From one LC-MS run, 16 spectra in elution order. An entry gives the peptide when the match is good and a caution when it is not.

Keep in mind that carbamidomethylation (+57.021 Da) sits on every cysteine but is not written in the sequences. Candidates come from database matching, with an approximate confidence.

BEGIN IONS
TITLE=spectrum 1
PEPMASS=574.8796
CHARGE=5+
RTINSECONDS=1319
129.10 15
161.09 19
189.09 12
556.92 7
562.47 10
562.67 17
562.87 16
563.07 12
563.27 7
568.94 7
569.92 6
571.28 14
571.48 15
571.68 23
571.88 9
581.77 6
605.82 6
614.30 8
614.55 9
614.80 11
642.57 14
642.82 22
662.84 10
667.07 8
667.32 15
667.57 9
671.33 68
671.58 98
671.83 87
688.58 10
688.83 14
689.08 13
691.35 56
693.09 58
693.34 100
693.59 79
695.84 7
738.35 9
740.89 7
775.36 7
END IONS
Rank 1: TSDLIQHQKIHTNEKPYQCNACGK (60%)
Measured neutral mass: 2869.362 Da
Assignments:
738.35	y18 3+
189.09	b2 +TS
129.10	y1-H2O
161.09	a2
571.28	p-H2O 5+
571.48	p-NH3 5+
571.68	p-NH3 5+ M+1
571.88	p-NH3 5+ M+2

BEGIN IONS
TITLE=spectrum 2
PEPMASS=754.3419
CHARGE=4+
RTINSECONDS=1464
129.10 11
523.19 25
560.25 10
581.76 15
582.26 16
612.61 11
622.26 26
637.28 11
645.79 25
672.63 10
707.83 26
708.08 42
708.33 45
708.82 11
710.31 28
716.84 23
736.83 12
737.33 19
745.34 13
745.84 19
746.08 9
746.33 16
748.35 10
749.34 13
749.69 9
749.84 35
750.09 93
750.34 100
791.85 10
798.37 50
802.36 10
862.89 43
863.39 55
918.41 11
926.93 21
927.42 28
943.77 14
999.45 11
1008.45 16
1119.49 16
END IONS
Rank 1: ADTGHKPYEYQEYGQKPYKCTYCK (90%)
Elemental formula: C134H192N34O42S2; Precursor error: +0.3 ppm; Measured neutral mass: 3013.338 Da
Assignments:
1119.49	y8
560.25	y8 2+
716.84	y11 2+ +GQK
798.37	y12 2+ +Y
862.89	y13 2+ +E
926.93	y14 2+ +Q
1008.45	y15 2+ +Y
672.63	y15 3+
802.36	y18 3+ +PYE
999.45	b9
581.76	b10 2+ +Y
645.79	b11 2+ +Q
710.31	b12 2+ +E
791.85	b13 2+ +Y
129.10	y1-H2O
707.83	y11-H2O 2+
708.33	y11-NH3 2+
918.41	y14-NH3 2+
637.28	b11-NH3 2+
749.84	p-H2O 4+
750.09	p-NH3 4+
582.26	b10 2+ M+1
750.34	p-NH3 4+ M+1
863.39	y13 2+ M+1
927.42	y14 2+ M+1

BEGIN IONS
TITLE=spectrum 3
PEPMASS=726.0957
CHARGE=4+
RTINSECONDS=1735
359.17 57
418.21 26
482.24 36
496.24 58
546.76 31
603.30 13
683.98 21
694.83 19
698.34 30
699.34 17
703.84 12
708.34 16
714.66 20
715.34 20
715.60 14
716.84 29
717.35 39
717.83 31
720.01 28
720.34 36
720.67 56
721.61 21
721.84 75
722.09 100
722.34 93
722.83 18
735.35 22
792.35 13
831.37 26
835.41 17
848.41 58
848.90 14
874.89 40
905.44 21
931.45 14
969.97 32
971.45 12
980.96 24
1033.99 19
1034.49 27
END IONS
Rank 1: RSDPIEHQEILSRPTPYECTQCGK (90%)
Elemental formula: C121H193N37O42S2; Precursor error: -0.3 ppm; Measured neutral mass: 2900.354 Da
Assignments:
792.35	y13 2+
848.90	y14 2+ +L
905.44	y15 2+ +I
969.97	y16 2+ +E
1033.99	y17 2+ +Q
735.35	y18 3+ +H
848.41	y21 3+ +PIE
359.17	b3 +RSD
698.34	b6 +PIE
835.41	b7 +H
418.21	b7 2+
482.24	b8 2+ +Q
546.76	b9 2+ +E
603.30	b10 2+ +I
721.84	p-NH3 4+
722.09	p-NH3 4+ M+1
722.34	p-NH3 4+ M+2
1034.49	y17 2+ M+1

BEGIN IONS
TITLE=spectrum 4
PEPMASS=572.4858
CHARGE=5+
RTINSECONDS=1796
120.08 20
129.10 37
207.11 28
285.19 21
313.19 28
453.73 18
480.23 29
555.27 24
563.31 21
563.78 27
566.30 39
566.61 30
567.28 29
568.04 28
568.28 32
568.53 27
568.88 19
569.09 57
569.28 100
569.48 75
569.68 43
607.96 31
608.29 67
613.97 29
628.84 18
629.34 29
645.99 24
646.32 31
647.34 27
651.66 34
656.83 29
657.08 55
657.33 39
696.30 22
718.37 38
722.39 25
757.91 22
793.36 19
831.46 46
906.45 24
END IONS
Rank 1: SFNRSSNLIQHQSIHADVKPYECK (90%)
Elemental formula: C123H192N38O39S; Precursor error: -0.1 ppm; Measured neutral mass: 2857.393 Da
Assignments:
696.30	y5
555.27	y9 2+
613.97	y15 3+
651.66	y16 3+ +I
793.36	b7
906.45	b8 +L
453.73	b8 2+
645.99	b17 3+
129.10	y1-H2O
207.11	a2
120.08	F immonium
646.32	b17 3+ M+1

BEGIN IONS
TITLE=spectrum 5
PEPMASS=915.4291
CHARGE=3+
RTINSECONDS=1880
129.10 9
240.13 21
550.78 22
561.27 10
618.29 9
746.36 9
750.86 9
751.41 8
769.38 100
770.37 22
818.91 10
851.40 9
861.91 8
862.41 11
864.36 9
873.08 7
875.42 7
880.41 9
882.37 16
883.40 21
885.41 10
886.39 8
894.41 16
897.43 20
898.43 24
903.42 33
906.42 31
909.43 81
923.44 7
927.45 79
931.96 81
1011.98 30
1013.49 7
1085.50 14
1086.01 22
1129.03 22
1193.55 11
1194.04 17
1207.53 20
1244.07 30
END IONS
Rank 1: EKTESFCPEVPPQDCGASPRPSLR (90%)
Elemental formula: C115H182N34O40S2; Precursor error: -1.4 ppm; Measured neutral mass: 2743.265 Da
Assignments:
550.78	y10 2+
769.38	y14 2+
818.91	y15 2+ +V
931.96	y17 2+ +PE
1011.98	y18 2+ +C
1085.50	y19 2+ +F
1129.03	y20 2+ +S
1193.55	y21 2+ +E
1244.07	y22 2+ +T
882.37	b7
1207.53	b10 +PEV
923.44	y17-NH3 2+
240.13	b2-H2O
864.36	b7-H2O
909.43	p-H2O 3+
1086.01	y19 2+ M+1

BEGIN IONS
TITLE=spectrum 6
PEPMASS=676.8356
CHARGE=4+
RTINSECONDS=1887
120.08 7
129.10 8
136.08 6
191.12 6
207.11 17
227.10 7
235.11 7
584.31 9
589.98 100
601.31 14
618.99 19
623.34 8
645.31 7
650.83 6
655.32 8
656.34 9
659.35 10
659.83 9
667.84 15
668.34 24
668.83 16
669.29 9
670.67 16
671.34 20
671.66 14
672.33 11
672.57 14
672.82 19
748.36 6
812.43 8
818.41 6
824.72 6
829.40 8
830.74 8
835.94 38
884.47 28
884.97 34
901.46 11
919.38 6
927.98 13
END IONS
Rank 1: SFNNNSSVSPPQQMPYNVKTHISK (60%)
Measured neutral mass: 2703.313 Da
Assignments:
659.35	y11 2+
835.94	y14 2+ +PQQ
884.47	y15 2+ +P
589.98	y15 3+
927.98	y16 2+ +S
618.99	y16 3+
235.11	b2 +SF
129.10	y1-H2O
919.38	b9-H2O
207.11	a2
672.33	p-H2O 4+
672.57	p-NH3 4+
120.08	F immonium
136.08	Y immonium
672.82	p-NH3 4+ M+1
884.97	y15 2+ M+1

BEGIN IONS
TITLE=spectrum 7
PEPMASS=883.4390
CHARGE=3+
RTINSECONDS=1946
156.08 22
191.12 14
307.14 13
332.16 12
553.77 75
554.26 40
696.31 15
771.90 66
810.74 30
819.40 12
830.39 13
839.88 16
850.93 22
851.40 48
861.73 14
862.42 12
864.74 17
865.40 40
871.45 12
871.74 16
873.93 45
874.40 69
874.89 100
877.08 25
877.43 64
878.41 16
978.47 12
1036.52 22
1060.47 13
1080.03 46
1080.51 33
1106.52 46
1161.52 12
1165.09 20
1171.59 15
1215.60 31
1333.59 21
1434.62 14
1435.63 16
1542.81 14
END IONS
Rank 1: AFTGLSGLSKHVQTDPGQKPYECK (90%)
Elemental formula: C116H182N32O37S; Precursor error: -4.3 ppm; Measured neutral mass: 2647.295 Da
Assignments:
307.14	y2 +CK
696.31	y5 +PYE
1106.52	y9
553.77	y9 2+
1036.52	y18 2+
1080.03	y19 2+ +S
1165.09	y21 2+ +GL
1215.60	y22 2+ +T
810.74	y22 3+
1542.81	b15
771.90	b15 2+
1171.59	b22 2+
191.12	a2
877.43	p-H2O 3+

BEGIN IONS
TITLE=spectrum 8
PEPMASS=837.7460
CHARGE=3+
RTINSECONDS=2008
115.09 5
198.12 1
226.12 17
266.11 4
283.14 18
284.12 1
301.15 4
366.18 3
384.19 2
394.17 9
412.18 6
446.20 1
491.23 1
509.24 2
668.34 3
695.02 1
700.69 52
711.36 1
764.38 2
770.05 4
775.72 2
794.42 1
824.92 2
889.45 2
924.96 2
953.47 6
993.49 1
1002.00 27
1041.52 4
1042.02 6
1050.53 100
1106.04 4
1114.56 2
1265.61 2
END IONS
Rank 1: EGPQPPGAENLRPSTGETFVQSGR (90%)
Elemental formula: C106H167N33O38; Precursor error: +0.5 ppm; Measured neutral mass: 2510.216 Da
Assignments:
794.42	y7
1265.61	y12
711.36	y13 2+ +R
824.92	y15 2+ +NL
889.45	y16 2+ +E
924.96	y17 2+ +A
953.47	y18 2+ +G
1002.00	y19 2+ +P
1050.53	y20 2+ +P
1114.56	y21 2+ +Q
775.72	y22 3+ +P
284.12	b3 +EGP
412.18	b4 +Q
509.24	b5 +P
993.49	y19-NH3 2+
1041.52	y20-H2O 2+
1042.02	y20-NH3 2+
1106.04	y21-NH3 2+
266.11	b3-H2O
394.17	b4-H2O
491.23	b5-H2O
384.19	a4
198.12	internal PQ-CO
226.12	internal PQ
283.14	internal GPQ

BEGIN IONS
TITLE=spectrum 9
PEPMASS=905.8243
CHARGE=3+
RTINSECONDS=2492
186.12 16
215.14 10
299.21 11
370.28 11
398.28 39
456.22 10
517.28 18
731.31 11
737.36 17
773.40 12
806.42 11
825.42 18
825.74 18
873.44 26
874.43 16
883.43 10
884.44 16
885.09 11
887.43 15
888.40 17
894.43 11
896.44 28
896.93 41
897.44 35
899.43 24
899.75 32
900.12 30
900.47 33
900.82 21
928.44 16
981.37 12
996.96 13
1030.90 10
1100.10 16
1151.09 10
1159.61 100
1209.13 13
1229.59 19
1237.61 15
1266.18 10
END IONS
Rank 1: GKIVPNLNQSLVINENHSQLPICK (60%)
Measured neutral mass: 2714.451 Da
Assignments:
517.28	y4
1159.61	y20 2+
1209.13	y21 2+ +V
806.42	y21 3+
186.12	b2 +GK
299.21	b3 +I
398.28	b4 +V
1100.10	b20 2+
1151.09	y20-NH3 2+
370.28	a4

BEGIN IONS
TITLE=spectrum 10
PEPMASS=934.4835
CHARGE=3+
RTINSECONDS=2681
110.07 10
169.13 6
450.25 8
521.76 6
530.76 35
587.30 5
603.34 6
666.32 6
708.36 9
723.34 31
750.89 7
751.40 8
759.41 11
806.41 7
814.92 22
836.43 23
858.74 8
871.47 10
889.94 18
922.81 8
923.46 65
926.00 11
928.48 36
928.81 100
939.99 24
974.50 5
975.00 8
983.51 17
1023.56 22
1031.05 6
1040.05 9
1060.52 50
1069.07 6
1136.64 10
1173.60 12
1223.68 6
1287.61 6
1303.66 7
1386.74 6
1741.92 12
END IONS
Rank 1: PVTNLRNLDLSYNQLHSLGSEQFR (99%)
Elemental formula: C122H193N37O39; Precursor error: +1.1 ppm; Measured neutral mass: 2800.429 Da
Assignments:
450.25	y3 +QFR
666.32	y5 +SE
723.34	y6 +G
836.43	y7 +L
923.46	y8 +S
1060.52	y9 +H
530.76	y9 2+
1173.60	y10 +L
587.30	y10 2+
708.36	y12 2+ +NQ
889.94	y15 2+ +LSY
1023.56	b9
1136.64	b10 +L
1223.68	b11 +S
1386.74	b12 +Y
750.89	b13 2+ +N
814.92	b14 2+ +Q
1741.92	b15 +L
871.47	b15 2+
939.99	b16 2+ +H
983.51	b17 2+ +S
1040.05	b18 2+ +L
521.76	y9-H2O 2+
603.34	b11-H2O 2+
806.41	b14-NH3 2+
974.50	b17-H2O 2+
975.00	b17-NH3 2+
1031.05	b18-H2O 2+
169.13	a2
928.48	p-H2O 3+
928.81	p-NH3 3+
110.07	H immonium
751.40	b13 2+ M+1

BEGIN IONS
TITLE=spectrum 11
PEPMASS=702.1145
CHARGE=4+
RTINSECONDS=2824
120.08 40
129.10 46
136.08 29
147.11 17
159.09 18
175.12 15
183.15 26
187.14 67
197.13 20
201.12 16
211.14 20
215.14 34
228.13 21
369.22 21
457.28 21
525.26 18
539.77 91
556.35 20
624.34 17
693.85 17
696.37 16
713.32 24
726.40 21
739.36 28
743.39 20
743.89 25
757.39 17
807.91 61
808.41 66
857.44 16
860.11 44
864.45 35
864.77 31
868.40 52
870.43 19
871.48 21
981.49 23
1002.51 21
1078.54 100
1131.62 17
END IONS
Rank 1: TISCKPLAMPKLCNIPLEDVTNYK (90%)
Elemental formula: C123H205N31O37S3; Precursor error: +0.5 ppm; Measured neutral mass: 2804.429 Da
Assignments:
147.11	y1 +K
525.26	y4 +TNY
624.34	y5 +V
739.36	y6 +D
868.40	y7 +E
981.49	y8 +L
1078.54	y9 +P
539.77	y9 2+
215.14	b2 +TI
871.48	b8
1002.51	b9 +M
807.91	b14 2+
864.45	b15 2+ +I
129.10	y1-H2O
197.13	b2-H2O
187.14	a2
183.15	internal PL-CO
201.12	internal IS
211.14	internal PL
228.13	internal NI
726.40	internal PKLCNI
136.08	Y immonium
808.41	b14 2+ M+1

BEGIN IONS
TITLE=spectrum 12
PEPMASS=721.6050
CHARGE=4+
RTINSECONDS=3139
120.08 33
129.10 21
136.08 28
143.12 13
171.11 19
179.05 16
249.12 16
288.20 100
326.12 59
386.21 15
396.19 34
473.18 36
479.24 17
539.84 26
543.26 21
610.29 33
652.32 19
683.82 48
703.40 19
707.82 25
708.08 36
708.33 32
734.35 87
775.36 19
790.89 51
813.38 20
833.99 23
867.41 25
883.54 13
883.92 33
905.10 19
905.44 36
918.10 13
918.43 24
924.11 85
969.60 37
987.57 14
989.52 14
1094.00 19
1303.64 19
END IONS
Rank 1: IGLYLHYEQGELTFFDADRPDDLR (99%)
Elemental formula: C131H191N33O41; Precursor error: +1.2 ppm; Measured neutral mass: 2882.391 Da
Assignments:
288.20	y2 +LR
386.21	y6 2+
479.24	y8 2+ +AD
610.29	y10 2+ +FD
683.82	y11 2+ +F
734.35	y12 2+ +T
790.89	y13 2+ +L
883.92	y15 2+ +GE
1094.00	y18 2+ +YEQ
775.36	y19 3+ +H
867.41	y21 3+ +YL
905.10	y22 3+ +L
924.11	y23 3+ +G
171.11	b2 +IG
989.52	b8
1303.64	b11 +QGE
652.32	b11 2+
143.12	a2
249.12	internal TF
396.19	internal TFF
543.26	internal LHYE
120.08	F immonium
136.08	Y immonium
905.44	y22 3+ M+1

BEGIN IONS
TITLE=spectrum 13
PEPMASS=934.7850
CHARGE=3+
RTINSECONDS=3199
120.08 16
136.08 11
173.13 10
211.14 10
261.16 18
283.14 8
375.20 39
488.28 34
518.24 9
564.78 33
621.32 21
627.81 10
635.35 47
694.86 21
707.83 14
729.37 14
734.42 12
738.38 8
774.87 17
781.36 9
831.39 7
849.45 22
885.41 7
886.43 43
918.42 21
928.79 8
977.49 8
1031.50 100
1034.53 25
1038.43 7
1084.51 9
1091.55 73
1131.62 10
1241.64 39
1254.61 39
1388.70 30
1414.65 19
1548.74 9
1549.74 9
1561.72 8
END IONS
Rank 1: SLTDDRTELPLFCYGGQDVFLNNK (99%)
Elemental formula: C123H188N32O41S; Precursor error: +0.0 ppm; Measured neutral mass: 2801.333 Da
Assignments:
261.16	y2 +NK
375.20	y3 +N
488.28	y4 +L
635.35	y5 +F
734.42	y6 +V
849.45	y7 +D
1034.53	y9 +GQ
1091.55	y10 +G
1254.61	y11 +Y
627.81	y11 2+
1414.65	y12 +C
707.83	y12 2+
1561.72	y13 +F
781.36	y13 2+
886.43	y15 2+ +PL
918.42	b8
1031.50	b9 +L
564.78	b10 2+ +P
1241.64	b11 +L
621.32	b11 2+
1388.70	b12 +F
694.86	b12 2+
1548.74	b13 +C
774.87	b13 2+
1084.51	b19 2+
173.13	a2
928.79	p-H2O 3+
211.14	internal LP
518.24	internal PLFC
120.08	F immonium
136.08	Y immonium
1549.74	b13 M+1

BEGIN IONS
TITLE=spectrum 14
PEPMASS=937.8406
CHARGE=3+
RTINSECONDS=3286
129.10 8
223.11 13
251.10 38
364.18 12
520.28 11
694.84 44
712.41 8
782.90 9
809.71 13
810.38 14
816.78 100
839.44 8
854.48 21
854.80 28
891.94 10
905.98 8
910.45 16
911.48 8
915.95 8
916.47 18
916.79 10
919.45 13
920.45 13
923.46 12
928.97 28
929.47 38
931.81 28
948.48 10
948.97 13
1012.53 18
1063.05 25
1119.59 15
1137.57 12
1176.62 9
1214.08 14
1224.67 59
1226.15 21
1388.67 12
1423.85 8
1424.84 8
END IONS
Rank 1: SYLPLLTKLGSLHPQSLNCQCLLR (90%)
Elemental formula: C124H207N35O35S2; Precursor error: +2.3 ppm; Measured neutral mass: 2810.500 Da
Assignments:
1388.67	y11
694.84	y11 2+
891.94	y15 2+
948.48	y16 2+ +L
1012.53	y17 2+ +K
1063.05	y18 2+ +T
1119.59	y19 2+ +L
1224.67	y21 2+ +PL
816.78	y21 3+
251.10	b2 +SY
364.18	b3 +L
712.41	b13 2+
223.11	a2
948.97	y16 2+ M+1

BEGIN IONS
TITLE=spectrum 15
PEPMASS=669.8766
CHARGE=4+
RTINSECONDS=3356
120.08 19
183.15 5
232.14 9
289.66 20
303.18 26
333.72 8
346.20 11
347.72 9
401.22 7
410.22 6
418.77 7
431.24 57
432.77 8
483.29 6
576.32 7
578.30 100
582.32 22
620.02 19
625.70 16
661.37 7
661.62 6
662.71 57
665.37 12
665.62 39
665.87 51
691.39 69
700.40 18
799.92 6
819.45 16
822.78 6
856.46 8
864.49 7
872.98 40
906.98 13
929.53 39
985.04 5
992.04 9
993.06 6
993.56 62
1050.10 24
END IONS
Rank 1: PIKNQLGLTLEAHLSELQLFQAGR (99%)
Elemental formula: C120H198N34O35; Precursor error: +0.5 ppm; Measured neutral mass: 2675.477 Da
Assignments:
232.14	y2 +GR
303.18	y3 +A
431.24	y4 +Q
578.30	y5 +F
289.66	y5 2+
691.39	y6 +L
346.20	y6 2+
819.45	y7 +Q
410.22	y7 2+
799.92	y14 2+
856.46	y15 2+ +L
906.98	y16 2+ +T
992.04	y18 2+ +GL
822.78	y22 3+
347.72	b6 2+
432.77	b8 2+ +GL
483.29	b9 2+ +T
872.98	b16 2+
582.32	b16 3+
929.53	b17 2+ +L
620.02	b17 3+
993.56	b18 2+ +Q
662.71	b18 3+
1050.10	b19 2+ +L
700.40	b19 3+
985.04	b18-NH3 2+
183.15	a2
665.37	p-H2O 4+
665.62	p-NH3 4+
120.08	F immonium
665.87	p-NH3 4+ M+1

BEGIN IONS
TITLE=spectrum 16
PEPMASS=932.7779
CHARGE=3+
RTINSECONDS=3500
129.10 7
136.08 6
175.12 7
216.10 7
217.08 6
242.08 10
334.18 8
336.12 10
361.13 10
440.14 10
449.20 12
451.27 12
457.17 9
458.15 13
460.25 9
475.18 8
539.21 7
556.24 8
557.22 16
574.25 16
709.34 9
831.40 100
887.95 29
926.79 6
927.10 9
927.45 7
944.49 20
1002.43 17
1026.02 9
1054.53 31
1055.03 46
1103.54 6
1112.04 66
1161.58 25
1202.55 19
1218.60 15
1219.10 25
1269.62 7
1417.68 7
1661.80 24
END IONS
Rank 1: GSDTNVDGYLLPFSKSICEFDYLR (99%)
Elemental formula: C125H186N30O41S; Precursor error: +0.2 ppm; Measured neutral mass: 2795.312 Da
Assignments:
175.12	y1 +R
451.27	y3 +YL
1002.43	y7
1202.55	y9 +SI
1417.68	y11 +SK
709.34	y11 2+
1661.80	y13 +PF
831.40	y13 2+
887.95	y14 2+ +L
944.49	y15 2+ +L
1026.02	y16 2+ +Y
1054.53	y17 2+ +G
1112.04	y18 2+ +D
1161.58	y19 2+ +V
1218.60	y20 2+ +N
361.13	b4
475.18	b5 +N
574.25	b6 +V
1103.54	y18-NH3 2+
242.08	b3-H2O
457.17	b5-H2O
458.15	b5-NH3
556.24	b6-H2O
557.22	b6-NH3
927.10	p-NH3 3+
216.10	internal TN
217.08	internal DT
334.18	internal GYL
336.12	internal DGY
449.20	internal DGYL
460.25	internal PFSK
136.08	Y immonium
1055.03	y17 2+ M+1
1219.10	y20 2+ M+1

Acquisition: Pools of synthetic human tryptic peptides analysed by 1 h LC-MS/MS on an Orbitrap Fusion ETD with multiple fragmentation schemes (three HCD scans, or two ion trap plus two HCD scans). Ion dissociation was performed by HCD. The sample consists of synthetic peptides.